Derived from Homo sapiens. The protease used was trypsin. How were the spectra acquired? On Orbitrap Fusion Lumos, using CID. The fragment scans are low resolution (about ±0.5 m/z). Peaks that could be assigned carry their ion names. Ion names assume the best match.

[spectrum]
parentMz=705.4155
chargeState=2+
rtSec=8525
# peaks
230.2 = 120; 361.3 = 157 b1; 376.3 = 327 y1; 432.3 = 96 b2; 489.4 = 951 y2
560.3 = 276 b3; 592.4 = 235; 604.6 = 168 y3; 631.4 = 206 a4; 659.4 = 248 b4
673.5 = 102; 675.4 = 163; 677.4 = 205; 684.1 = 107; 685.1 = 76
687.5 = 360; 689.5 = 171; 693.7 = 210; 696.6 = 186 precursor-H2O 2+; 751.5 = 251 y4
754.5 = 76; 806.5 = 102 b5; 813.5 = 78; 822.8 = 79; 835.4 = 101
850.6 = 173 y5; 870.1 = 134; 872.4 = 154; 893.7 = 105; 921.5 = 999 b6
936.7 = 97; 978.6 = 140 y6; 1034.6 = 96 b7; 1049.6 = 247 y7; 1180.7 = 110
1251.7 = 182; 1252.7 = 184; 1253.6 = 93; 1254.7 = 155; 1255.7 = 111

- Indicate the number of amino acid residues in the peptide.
  It contains 8 residues.

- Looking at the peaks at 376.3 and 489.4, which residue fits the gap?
  A difference of 113.1 is observed; it matches leucine or isoleucine (L/I), residue mass 113.1.

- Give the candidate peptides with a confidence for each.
  (+229.16)-MAQVFDLK(+229.16)
Certainty: high, 99%

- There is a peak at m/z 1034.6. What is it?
  m/z 1034.6 corresponds to b7, i.e. the first 7 residues (MAQVFDL), charge 1+.